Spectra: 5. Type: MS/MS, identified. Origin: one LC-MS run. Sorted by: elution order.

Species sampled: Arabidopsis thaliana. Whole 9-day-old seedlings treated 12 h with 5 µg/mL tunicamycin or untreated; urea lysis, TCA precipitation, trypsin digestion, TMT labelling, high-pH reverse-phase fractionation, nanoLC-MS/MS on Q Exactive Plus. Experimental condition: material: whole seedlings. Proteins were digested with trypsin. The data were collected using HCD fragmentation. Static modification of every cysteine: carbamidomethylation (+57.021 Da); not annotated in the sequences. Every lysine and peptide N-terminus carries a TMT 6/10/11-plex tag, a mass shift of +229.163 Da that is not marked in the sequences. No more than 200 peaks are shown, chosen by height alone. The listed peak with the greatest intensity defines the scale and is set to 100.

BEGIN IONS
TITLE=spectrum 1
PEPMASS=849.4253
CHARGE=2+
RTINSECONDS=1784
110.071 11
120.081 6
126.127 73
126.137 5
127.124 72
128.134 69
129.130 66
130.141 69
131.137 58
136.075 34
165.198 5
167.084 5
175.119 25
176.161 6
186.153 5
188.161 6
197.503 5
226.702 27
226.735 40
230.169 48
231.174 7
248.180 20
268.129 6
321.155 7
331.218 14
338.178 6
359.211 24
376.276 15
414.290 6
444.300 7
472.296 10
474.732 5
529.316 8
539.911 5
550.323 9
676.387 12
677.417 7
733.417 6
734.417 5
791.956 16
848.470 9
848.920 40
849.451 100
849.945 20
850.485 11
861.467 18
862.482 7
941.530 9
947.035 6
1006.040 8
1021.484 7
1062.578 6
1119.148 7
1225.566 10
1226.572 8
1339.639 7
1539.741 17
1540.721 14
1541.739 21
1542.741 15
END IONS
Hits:
#1 ELGFGQYTAYYR as its M+1 isotope (high)
PTMs: only the fixed ones
Share of listed intensity explained: 61%
Measured neutral mass: 1696.836 Da (M+1 peak)
Order taken from the database: Y7-Y10
Assigned peaks:
  126.13 tag reporter
  127.12 tag reporter
  130.14 tag reporter
  128.13 tag reporter
  129.13 tag reporter
  131.14 tag reporter
  230.17 cleaved tag
  848.92 precursor++
  136.08 imm(Y)
  175.12 y1
  359.21 b1
  861.47 b6
  331.22 a1
  676.39 b4
  472.30 b2
  1225.57 y10
  529.32 b3
  1226.57 y10 M+1
  444.30 a2
  1021.48 y8
  231.17 cleaved tag M+1
  862.48 b6 M+1
  321.16 y2-NH3
  120.08 imm(F)
  733.42 b5
  338.18 y2
  734.42 b5 M+1

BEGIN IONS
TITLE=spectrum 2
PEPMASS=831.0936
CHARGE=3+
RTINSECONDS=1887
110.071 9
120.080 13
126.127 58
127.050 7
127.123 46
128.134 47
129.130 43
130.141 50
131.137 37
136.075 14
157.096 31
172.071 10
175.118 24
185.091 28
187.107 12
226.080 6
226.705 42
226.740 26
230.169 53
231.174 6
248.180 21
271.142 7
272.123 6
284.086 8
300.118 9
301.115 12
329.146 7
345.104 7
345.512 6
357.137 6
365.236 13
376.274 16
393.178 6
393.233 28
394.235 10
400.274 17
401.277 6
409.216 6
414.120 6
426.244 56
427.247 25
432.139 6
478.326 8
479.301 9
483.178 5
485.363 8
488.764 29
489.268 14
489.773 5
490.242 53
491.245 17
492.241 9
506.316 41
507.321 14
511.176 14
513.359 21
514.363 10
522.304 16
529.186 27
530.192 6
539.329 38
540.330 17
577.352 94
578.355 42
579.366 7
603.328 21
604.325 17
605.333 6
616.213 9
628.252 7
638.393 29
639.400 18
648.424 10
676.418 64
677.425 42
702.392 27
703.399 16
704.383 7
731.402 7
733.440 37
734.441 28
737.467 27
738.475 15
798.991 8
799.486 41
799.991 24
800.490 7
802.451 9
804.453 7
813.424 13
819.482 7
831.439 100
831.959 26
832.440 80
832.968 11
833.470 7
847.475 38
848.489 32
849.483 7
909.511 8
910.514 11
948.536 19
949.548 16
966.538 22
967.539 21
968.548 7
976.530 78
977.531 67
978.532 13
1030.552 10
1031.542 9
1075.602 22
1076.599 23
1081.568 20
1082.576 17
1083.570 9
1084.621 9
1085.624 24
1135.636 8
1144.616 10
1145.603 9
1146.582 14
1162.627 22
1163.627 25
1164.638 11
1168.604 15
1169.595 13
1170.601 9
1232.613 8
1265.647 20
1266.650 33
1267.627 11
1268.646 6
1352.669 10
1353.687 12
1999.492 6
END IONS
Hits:
#1 YIAVGNEVSPSN[Deamidated]GGDVVLPAM[Oxidation]R (fairly high)
PTMs: deamidation on N12 and oxidation on M21
Share of listed intensity explained: 68%
Measured neutral mass: 2490.259 Da
Order taken from the database: S11-N12, G13-V16, P19-M21
Assigned peaks:
  577.35 b3
  976.53 b7
  977.53 b7 M+1
  676.42 b4
  126.13 tag reporter
  426.24 y4-CH4SO
  230.17 cleaved tag
  490.24 y4
  130.14 tag reporter
  128.13 tag reporter
  127.12 tag reporter
  129.13 tag reporter
  677.43 b4 M+1
  578.36 b3 M+1
  506.32 b2
  847.48 b6
  539.33 y5-CH4SO
  733.44 b5
  131.14 tag reporter
  848.49 b6 M+1
  638.39 y6-CH4SO
  734.44 b5 M+1
  393.23 b1
  529.19 internal-PSN[Deamidated]GGD
  737.47 y7-CH4SO
  702.39 y6
  427.25 internal-DVVL
  1163.63 b9 M+1
  175.12 y1
  1076.60 b8 M+1
  1075.60 b8
  1162.63 b9
  966.54 y10-CH4SO
  603.33 y5
  967.54 y10-CH4SO M+1
  1265.65 y13-CH4SO
  1081.57 y11-CH4SO
  948.54 a7
  639.40 y6-CH4SO M+1
  604.33 y5 M+1
  540.33 y5-CH4SO M+1
  491.25 y4 M+1
  1082.58 y11-CH4SO M+1
  949.55 a7 M+1
  703.40 y6 M+1
  738.48 y7-CH4SO M+1
  1168.60 y12-CH4SO
  507.32 b2 M+1
  136.08 imm(Y)
  978.53 b7 M+2
  1169.60 y12-CH4SO M+1
  365.24 a1
  1353.69 y14-CH4SO M+1
  301.12 internal-GNE
  1164.64 b9 M+2
  648.42 a4
  1030.55 y10
  1352.67 y14-CH4SO
  394.24 b1 M+1
  1144.62 b9-H2O
  300.12 internal-PSN[Deamidated]
  492.24 y4 M+2
  1083.57 y11-CH4SO M+2
  1170.60 y12-CH4SO M+2
  1031.54 y10 M+1
  1145.60 b9-H2O M+1
  1232.61 y12
  478.33 a2
  909.51 y9-CH4SO
  329.15 internal-GGDV
  579.37 b3 M+2
  849.48 b6 M+2
  345.10 internal-N[Deamidated]GGD
  819.48 a6
  271.14 internal-VGN
  968.55 y10-CH4SO M+2
  231.17 cleaved tag M+1
  605.33 y5 M+2
  530.19 internal-PSN[Deamidated]GGD M+1
  272.12 internal-SPS
  357.14 internal-PSN[Deamidated]G

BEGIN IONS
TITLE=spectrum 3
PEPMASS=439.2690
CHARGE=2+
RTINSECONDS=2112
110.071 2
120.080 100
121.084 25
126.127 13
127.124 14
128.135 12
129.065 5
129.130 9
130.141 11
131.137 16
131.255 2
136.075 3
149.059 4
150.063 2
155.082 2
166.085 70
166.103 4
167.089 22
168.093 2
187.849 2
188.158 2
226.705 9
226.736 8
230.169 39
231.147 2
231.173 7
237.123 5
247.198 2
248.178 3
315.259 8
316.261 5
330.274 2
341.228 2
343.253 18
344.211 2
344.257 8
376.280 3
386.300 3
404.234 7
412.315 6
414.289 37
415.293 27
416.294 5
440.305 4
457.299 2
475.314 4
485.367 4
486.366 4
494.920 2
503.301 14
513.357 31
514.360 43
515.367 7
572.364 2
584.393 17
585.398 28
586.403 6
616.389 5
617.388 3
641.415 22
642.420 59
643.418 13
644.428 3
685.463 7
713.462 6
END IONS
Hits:
#1 LAVAGAF (high)
PTMs: only the fixed ones
Share of listed intensity explained: 61%
Measured neutral mass: 876.523 Da
Peptide ends: one end was not made by the enzyme
Order taken from the database: none
Assigned peaks:
  120.08 imm(F)
  166.09 y1
  230.17 cleaved tag
  414.29 b2
  513.36 b3
  121.08 imm(F) M+1
  641.42 b5
  167.09 y1 M+1
  343.25 b1
  584.39 b4
  131.14 tag reporter
  127.12 tag reporter
  126.13 tag reporter
  128.14 tag reporter
  130.14 tag reporter
  129.13 tag reporter
  344.26 b1 M+1
  315.26 a1
  231.17 cleaved tag M+1
  237.12 y2
  129.07 internal-AG
  485.37 a3
  168.09 y1 M+2

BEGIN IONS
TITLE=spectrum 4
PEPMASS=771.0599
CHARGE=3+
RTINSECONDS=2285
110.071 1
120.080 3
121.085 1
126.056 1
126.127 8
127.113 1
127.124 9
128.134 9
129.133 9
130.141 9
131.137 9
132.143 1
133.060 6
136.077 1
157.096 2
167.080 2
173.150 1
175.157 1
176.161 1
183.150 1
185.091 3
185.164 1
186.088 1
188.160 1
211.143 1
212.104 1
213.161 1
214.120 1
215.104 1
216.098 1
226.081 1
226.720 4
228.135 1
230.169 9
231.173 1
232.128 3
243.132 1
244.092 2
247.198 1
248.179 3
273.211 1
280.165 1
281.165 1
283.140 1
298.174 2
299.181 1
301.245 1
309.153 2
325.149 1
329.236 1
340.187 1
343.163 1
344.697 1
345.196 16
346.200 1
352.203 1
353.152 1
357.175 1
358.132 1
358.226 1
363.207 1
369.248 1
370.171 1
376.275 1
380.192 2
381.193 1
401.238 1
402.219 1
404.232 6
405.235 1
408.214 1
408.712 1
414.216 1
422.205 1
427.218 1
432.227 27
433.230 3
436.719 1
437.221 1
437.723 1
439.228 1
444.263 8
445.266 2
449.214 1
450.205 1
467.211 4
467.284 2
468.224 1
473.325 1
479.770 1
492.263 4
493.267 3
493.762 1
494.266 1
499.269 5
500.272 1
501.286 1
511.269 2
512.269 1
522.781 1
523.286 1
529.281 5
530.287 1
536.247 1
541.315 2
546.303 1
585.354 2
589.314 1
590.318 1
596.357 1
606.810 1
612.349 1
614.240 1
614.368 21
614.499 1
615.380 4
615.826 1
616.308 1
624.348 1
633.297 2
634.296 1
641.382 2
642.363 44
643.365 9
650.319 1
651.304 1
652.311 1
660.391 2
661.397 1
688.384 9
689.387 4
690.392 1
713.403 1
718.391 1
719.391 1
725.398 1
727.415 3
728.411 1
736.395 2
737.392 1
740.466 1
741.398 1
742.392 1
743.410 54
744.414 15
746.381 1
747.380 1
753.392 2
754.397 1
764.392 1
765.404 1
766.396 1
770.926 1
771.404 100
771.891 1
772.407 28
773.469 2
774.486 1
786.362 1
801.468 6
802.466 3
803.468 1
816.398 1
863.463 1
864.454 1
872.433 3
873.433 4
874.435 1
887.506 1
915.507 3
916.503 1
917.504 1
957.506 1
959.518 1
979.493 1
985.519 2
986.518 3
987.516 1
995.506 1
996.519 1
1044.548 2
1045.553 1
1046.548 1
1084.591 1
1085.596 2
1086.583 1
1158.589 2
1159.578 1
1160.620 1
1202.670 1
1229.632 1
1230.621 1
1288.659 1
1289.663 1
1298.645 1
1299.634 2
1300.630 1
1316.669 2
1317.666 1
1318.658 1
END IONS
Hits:
#1 VDPFLNENASPPNASPSIVN (high)
PTMs: only the fixed ones
Share of listed intensity explained: 23%
Measured neutral mass: 2310.158 Da
Peptide ends: one end was not made by the enzyme
Order taken from the database: P11-I18
Assigned peaks:
  688.38 b4
  131.14 tag reporter
  129.13 tag reporter
  127.12 tag reporter
  128.13 tag reporter
  230.17 cleaved tag
  130.14 tag reporter
  126.13 tag reporter
  444.26 b2
  133.06 y1
  801.47 b5
  689.39 b4 M+1
  915.51 b6
  232.13 y2
  120.08 imm(F)
  802.47 b5 M+1
  660.39 a4
  541.32 b3
  1044.55 b7
  1316.67 b10
  445.27 b2 M+1
  773.47 a5
  1299.63 b10-NH3
  1158.59 b8
  1317.67 b10 M+1
  1229.63 b9
  916.50 b6 M+1
  329.24 b1
  1045.55 b7 M+1
  215.10 y2-NH3
  1159.58 b8 M+1
  1298.65 b10-H2O
  1230.62 b9 M+1
  690.39 b4 M+2
  301.25 a1
  803.47 b5 M+2
  995.51 y10
  1318.66 b10 M+2
  231.17 cleaved tag M+1
  661.40 a4 M+1
  1289.66 a10 M+1
  1046.55 b7 M+2
  1300.63 b10-NH3 M+1
  917.50 b6 M+2
  1288.66 a10
  887.51 a6
  996.52 y10 M+1
  121.09 imm(F) M+1
  132.14 tag reporter M+1
  214.12 y2-H2O

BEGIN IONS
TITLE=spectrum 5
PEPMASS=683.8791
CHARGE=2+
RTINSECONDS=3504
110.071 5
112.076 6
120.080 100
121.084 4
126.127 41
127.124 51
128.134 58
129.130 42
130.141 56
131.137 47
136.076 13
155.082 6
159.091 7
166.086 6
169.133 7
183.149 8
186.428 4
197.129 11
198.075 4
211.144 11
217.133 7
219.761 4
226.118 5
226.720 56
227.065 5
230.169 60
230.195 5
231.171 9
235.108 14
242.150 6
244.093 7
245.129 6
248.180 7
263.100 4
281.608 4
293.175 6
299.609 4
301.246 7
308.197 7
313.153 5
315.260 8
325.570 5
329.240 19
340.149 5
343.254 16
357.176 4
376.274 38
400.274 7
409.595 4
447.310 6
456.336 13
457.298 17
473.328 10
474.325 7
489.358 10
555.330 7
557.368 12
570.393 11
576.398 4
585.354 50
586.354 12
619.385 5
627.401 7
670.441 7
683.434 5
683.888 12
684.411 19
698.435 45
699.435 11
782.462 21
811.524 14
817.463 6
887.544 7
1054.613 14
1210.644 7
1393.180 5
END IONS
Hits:
#1 VQQLLQDFF (high)
PTMs: only the fixed ones
Share of listed intensity explained: 60%
Measured neutral mass: 1365.744 Da
Peptide ends: one end was not made by the enzyme
Order taken from the database: Q6-D7
Assigned peaks:
  120.08 imm(F)
  230.17 cleaved tag
  128.13 tag reporter
  130.14 tag reporter
  127.12 tag reporter
  585.35 b3
  131.14 tag reporter
  698.44 b4
  129.13 tag reporter
  126.13 tag reporter
  329.24 b1
  457.30 b2
  811.52 b5
  1054.61 b7
  683.89 precursor++
  557.37 a3
  586.35 b3 M+1
  699.44 b4 M+1
  231.17 cleaved tag M+1
  301.25 a1
  670.44 a4
  166.09 y1
  313.15 y2
  357.18 internal-LQD
  121.08 imm(F) M+1